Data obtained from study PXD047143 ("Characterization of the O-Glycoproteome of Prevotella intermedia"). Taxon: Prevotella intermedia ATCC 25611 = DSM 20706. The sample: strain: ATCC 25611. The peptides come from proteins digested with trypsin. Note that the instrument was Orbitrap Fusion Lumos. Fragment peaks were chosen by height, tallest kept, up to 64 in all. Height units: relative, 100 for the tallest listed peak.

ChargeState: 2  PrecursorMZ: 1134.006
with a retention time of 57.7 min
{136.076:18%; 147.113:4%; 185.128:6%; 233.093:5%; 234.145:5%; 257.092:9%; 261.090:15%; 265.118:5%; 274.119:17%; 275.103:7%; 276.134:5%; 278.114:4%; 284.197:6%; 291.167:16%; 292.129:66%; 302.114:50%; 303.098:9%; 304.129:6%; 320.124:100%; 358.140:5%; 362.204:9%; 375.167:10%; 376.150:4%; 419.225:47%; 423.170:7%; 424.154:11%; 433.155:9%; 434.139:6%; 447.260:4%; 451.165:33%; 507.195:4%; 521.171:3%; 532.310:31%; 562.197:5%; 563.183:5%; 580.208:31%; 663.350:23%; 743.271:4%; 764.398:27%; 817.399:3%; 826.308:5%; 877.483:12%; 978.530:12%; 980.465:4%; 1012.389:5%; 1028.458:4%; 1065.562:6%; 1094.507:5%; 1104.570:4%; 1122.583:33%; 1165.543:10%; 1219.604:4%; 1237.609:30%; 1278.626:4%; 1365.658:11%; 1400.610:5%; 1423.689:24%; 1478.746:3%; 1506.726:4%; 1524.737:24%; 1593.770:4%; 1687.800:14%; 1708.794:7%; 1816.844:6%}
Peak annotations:
320.124  b(2)
292.129  a(2)
302.114  b(2)-18
419.225  y(5)
1122.583  y(12)
451.165  b(3)
580.208  b(4)
532.310  y(6)
1237.609  y(13)
764.398  y(8)
1423.689  y(14)
1524.737  y(15)
663.350  y(7)
136.076  imm Y
291.167  y(3)
261.090  internal ME
1687.800  y(16)
978.530  y(10)
877.483  y(9)
424.154  internal YME
362.204  y(4)
433.155  b(3)-18
303.098  b(2)-17
423.170  a(3)
1065.562  y(11)
1816.844  y(17)
434.139  b(3)-17
826.308  b(6)-18
265.118  internal YT
562.197  b(4)-18
234.145  y(2)
563.183  b(4)-17
1012.389  b(7)-18
1104.570  y(12)-18
147.113  y(1)
1506.726  y(15)-18
743.271  b(5)
1219.604  y(13)-18
Possible sequences:
1) (+42.01)-NYMEYTWDGSTLTMLGAGSK (30%)
Observed mass: 2265.997 Da